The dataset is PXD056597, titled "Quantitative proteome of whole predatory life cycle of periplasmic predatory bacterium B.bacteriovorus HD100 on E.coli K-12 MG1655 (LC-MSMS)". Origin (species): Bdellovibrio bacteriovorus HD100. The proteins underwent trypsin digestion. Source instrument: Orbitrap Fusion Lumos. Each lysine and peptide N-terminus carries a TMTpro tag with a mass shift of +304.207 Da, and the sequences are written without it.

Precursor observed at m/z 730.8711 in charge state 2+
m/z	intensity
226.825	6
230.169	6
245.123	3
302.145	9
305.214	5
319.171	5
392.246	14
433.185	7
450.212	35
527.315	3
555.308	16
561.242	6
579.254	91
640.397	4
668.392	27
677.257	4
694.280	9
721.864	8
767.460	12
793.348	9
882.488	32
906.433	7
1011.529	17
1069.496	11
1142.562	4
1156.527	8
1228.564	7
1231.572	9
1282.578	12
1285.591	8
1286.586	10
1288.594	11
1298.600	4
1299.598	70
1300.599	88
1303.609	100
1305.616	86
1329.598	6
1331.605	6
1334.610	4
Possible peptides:
  SYIVDEMGSR | 99%
Modifications: only the fixed ones | Calculated monoisotopic mass: 1459.7302 Da | Mass error: -1.7 ppm | Bond coverage: 7 of 9 | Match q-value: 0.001 | Taxon: Bdellovibrio bacteriovorus
Fragment matches: {"319.171": "y3", "450.212": "y4", "579.254": "y5", "694.280": "y6", "793.348": "y7", "906.433": "y8", "1069.496": "y9", "392.246": "b1", "555.308": "b2", "668.392": "b3", "767.460": "b4", "882.488": "b5", "1011.529": "b6", "1142.562": "b7", "245.123": "y2-NH3", "302.145": "y3-NH3", "433.185": "y4-NH3", "561.242": "y5-H2O", "677.257": "y6-NH3", "527.315": "a2", "640.397": "a3", "721.864": "parent-H2O++", "305.214": "intact tag"}